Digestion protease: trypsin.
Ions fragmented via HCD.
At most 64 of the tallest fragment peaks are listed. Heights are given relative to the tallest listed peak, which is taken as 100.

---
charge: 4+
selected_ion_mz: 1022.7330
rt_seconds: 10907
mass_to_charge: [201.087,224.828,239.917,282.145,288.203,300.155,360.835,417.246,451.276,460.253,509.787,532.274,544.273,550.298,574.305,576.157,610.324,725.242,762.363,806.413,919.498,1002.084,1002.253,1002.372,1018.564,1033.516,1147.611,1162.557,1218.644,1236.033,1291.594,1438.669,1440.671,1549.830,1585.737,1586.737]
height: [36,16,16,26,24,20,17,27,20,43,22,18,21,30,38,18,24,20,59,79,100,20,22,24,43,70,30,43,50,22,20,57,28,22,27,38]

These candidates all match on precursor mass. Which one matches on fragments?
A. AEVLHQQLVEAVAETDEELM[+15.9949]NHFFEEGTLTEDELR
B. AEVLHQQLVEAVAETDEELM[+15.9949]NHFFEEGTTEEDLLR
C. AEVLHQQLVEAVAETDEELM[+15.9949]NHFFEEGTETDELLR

A. Compare the matched b and y ions: 20 for A, 17 for B and 17 for C.

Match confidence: 0.99
Peak identities: {"288.203": "y2", "417.246": "y3", "532.274": "y4", "762.363": "y6", "1033.516": "y9", "1162.557": "y10", "1291.594": "y11", "1438.669": "y12", "1585.737": "y13", "201.087": "b2", "300.155": "b3", "550.298": "b5", "806.413": "b7", "919.498": "b8", "460.253": "b8^2", "1018.564": "b9", "509.787": "b9^2", "1147.611": "b10", "574.305": "b10^2", "1218.644": "b11", "282.145": "b3-18", "1586.737": "y13 iso1"}